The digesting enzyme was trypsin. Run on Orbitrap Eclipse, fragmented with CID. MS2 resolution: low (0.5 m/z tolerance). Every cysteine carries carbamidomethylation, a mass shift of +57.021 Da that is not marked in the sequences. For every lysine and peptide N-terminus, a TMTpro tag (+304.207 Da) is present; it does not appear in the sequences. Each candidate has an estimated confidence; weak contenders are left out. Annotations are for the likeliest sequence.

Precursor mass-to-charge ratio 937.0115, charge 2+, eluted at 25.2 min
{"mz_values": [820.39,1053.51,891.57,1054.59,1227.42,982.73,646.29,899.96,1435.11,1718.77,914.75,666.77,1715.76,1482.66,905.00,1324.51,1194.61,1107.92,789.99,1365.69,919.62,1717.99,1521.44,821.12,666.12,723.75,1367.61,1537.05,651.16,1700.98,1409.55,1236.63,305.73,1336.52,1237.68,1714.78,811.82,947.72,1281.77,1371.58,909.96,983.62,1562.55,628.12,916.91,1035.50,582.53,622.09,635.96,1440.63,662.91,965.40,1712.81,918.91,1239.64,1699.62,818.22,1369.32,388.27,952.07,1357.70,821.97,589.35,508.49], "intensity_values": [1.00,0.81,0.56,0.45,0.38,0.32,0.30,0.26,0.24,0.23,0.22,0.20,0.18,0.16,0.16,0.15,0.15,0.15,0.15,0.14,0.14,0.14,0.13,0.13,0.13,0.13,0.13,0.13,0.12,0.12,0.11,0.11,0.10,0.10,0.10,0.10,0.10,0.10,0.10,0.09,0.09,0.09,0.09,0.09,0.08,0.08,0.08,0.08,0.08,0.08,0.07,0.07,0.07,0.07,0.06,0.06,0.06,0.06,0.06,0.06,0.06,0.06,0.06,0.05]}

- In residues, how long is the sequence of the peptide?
  Its length is 13 residues.

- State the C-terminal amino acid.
  K (lysine).

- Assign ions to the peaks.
  y2 at 508.49; y5 at 820.39; y6 at 891.57; y9 at 1194.61; y10 at 1281.77; b8 at 1053.51; b11 at 1365.69; b7-NH3 at 965.40; b8-H2O at 1035.50; b8 13C at 1054.59

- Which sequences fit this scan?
  SLSSSSEAPSQGK
Probability: 99%